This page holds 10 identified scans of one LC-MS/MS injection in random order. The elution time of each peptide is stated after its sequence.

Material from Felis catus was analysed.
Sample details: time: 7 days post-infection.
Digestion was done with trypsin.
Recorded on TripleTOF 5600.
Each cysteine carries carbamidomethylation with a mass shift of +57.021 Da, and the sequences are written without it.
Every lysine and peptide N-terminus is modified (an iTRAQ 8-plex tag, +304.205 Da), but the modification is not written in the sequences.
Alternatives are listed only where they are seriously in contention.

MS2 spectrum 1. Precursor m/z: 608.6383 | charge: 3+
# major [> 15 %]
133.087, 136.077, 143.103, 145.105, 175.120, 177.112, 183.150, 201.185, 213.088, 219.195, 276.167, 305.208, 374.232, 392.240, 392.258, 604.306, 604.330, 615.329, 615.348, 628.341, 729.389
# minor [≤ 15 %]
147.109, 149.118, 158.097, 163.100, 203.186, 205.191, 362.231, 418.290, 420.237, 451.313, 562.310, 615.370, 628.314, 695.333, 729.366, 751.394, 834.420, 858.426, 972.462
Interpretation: SPDFTNENPLETR
How sure: high
Assigned peaks: 175.12: y1 | 276.17: y2 | 392.24: b1 | 604.33: b3 | 615.35: y5 | 729.39: y6 | 751.39: b4 | 834.42: b5-H2O | 858.43: y7 | 972.46: y8
Elution time: 29.5 minutes

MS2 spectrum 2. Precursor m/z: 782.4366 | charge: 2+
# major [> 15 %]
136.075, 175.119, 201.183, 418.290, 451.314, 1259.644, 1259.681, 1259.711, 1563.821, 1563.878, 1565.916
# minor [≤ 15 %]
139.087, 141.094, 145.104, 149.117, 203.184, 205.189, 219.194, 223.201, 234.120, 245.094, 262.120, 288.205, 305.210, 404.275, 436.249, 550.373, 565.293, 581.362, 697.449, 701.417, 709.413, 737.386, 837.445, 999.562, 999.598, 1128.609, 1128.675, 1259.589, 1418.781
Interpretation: MEGLQSLVNLR
How sure: high
Assigned peaks: 175.12: y1 | 288.21: y2 | 305.21: tag ion | 436.25: b1 | 565.29: b2 | 701.42: y6 | 999.60: y9 | 1259.64: b9-NH3 | 1563.88: parent
Elution time: 44.8 minutes

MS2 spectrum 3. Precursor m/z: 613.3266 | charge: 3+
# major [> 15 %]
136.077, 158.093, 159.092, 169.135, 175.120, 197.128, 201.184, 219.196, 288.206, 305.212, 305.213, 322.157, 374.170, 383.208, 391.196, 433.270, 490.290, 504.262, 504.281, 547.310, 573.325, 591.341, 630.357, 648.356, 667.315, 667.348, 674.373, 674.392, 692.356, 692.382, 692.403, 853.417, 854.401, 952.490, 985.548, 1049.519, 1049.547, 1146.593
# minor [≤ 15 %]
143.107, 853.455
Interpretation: QGTTPPVWYLTDR
How sure: high
Assigned peaks: 136.08: imm Y | 158.09: y1-NH3 | 159.09: imm W | 169.14: PV-CO internal | 175.12: y1 | 197.13: PV internal | 305.21: tag ion | 374.17: y3-NH3 | 383.21: PVW internal | 391.20: y3 | 433.27: b1 | 490.29: b2 | 504.28: y4 | 573.33: b3-H2O | 591.34: b3 | 667.35: y5 | 674.37: b4-H2O | 692.38: b4 | 853.42: y6 | 952.49: y7 | 985.55: b7 | 1049.55: y8 | 1146.59: y9
Elution time: 35.6 minutes

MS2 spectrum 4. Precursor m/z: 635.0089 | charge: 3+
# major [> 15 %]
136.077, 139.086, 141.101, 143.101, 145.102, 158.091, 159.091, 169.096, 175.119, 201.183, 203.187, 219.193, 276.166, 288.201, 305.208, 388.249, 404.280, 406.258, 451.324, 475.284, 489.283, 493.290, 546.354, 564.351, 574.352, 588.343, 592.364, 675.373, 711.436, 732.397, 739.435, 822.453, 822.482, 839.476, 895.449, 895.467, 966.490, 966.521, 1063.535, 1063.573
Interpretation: TSVFTPAYGSVTNVR
How sure: high
Assigned peaks: 136.08: imm Y | 141.10: PA-CO internal | 158.09: y1-NH3 | 169.10: PA internal | 175.12: y1 | 406.26: b1 | 475.28: b2-H2O | 489.28: y4 | 493.29: b2 | 574.35: b3-H2O | 588.34: y5 | 592.36: b3 | 675.37: y6 | 711.44: a4 | 732.40: y7 | 739.44: b4 | 822.45: b5-H2O | 895.47: y8 | 966.49: y9 | 1063.54: y10
Elution time: 32.0 minutes

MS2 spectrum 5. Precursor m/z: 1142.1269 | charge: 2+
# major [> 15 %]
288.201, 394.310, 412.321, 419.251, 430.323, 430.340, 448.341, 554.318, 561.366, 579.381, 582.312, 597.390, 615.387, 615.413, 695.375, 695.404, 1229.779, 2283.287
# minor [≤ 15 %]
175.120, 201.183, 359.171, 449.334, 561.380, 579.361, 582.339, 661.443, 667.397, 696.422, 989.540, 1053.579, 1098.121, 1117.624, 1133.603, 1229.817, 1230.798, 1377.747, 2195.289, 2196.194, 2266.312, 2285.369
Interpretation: NYLPNFIQSVLSSIDLR
How sure: high
Assigned peaks: 175.12: y1 | 288.20: y2 | 359.17: PNF internal | 419.25: b1 | 554.32: a2 | 582.31: b2 | 667.40: a3 | 695.40: b3 | 1053.58: b6 | 1117.62: y10 | 1133.60: parent-NH3^2 | 1377.75: y12
Elution time: 53.8 minutes

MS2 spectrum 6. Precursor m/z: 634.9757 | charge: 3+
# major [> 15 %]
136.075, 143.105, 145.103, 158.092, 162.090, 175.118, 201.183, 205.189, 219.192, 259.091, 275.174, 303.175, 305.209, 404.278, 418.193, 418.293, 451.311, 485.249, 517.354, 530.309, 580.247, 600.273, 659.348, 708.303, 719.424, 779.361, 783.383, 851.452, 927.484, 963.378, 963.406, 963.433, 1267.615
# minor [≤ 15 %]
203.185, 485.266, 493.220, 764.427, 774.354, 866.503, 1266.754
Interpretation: LTAEFEEAQSSACR
How sure: high
Assigned peaks: 158.09: y1-NH3 | 175.12: y1 | 418.29: b1 | 493.22: y4 | 580.25: y5 | 708.30: y6 | 719.42: b4 | 779.36: y7 | 866.50: b5
Elution time: 32.6 minutes

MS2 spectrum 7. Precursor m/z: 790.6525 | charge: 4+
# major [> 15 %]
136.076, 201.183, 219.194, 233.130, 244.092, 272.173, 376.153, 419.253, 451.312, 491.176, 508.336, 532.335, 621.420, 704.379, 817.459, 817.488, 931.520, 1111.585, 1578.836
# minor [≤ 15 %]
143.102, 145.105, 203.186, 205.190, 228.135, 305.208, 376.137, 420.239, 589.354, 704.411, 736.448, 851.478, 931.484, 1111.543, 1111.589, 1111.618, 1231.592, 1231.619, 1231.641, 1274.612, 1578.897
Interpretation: NIGDINQDGYQDIAVGAPYDDLGK
How sure: high
Assigned peaks: 136.08: imm Y | 228.14: IN internal | 244.09: QD internal | 305.21: tag ion | 419.25: b1 | 451.31: y1 | 491.18: PYDD internal | 508.34: y2 | 532.34: b2 | 589.35: b3 | 621.42: y3 | 704.38: b4 | 736.45: y4 | 817.46: b5 | 851.48: y5 | 931.52: b6 | 1111.59: y7 | 1231.62: b9
Elution time: 39.1 minutes

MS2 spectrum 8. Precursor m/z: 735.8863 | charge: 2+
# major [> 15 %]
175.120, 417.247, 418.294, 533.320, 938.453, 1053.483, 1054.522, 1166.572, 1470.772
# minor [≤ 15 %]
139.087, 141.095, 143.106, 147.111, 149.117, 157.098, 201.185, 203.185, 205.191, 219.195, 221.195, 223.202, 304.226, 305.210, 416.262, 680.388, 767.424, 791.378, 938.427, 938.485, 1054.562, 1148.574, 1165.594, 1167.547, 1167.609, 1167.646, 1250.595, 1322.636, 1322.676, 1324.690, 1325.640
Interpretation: LDFSATDLER
How sure: high
Assigned peaks: 175.12: y1 | 305.21: tag ion | 417.25: y3 | 418.29: b1 | 533.32: b2 | 680.39: b3 | 767.42: b4 | 791.38: y7 | 938.45: y8 | 1053.48: y9 | 1054.52: b7 | 1167.61: b8 | 1470.77: parent
Elution time: 34.3 minutes

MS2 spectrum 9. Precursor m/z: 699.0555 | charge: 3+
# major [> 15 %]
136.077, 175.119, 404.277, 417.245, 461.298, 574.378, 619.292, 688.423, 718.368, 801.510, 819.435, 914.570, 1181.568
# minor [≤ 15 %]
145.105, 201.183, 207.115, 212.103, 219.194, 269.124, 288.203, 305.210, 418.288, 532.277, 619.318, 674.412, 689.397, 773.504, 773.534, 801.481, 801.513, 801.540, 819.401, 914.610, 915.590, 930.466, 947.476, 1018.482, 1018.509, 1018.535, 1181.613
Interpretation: VGLNLLYAQTVSDIER
How sure: high
Assigned peaks: 136.08: imm Y | 175.12: y1 | 305.21: tag ion | 404.28: b1 | 417.25: y3 | 461.30: b2 | 532.28: y4 | 574.38: b3 | 619.29: y5 | 688.42: b4 | 718.37: y6 | 801.51: b5 | 819.44: y7 | 914.61: b6 | 930.47: y8-NH3 | 947.48: y8 | 1018.51: y9 | 1181.57: y10
Elution time: 48.6 minutes

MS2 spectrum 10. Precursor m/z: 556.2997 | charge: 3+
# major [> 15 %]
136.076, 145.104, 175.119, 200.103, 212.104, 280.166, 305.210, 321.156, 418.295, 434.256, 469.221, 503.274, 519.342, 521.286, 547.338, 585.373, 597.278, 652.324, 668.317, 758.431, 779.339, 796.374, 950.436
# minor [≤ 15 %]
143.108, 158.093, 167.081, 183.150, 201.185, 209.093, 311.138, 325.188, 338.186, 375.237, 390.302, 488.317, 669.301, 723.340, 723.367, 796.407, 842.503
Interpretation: LEPNLQAQMYR
How sure: high
Assigned peaks: 136.08: imm Y | 158.09: y1-NH3 | 175.12: y1 | 200.10: QA internal | 212.10: PN internal | 305.21: tag ion | 321.16: y2-NH3 | 325.19: PNL internal | 390.30: a1 | 418.30: b1 | 469.22: y3 | 519.34: a2 | 547.34: b2 | 597.28: y4 | 668.32: y5 | 758.43: b4 | 796.37: y6
Elution time: 30.1 minutes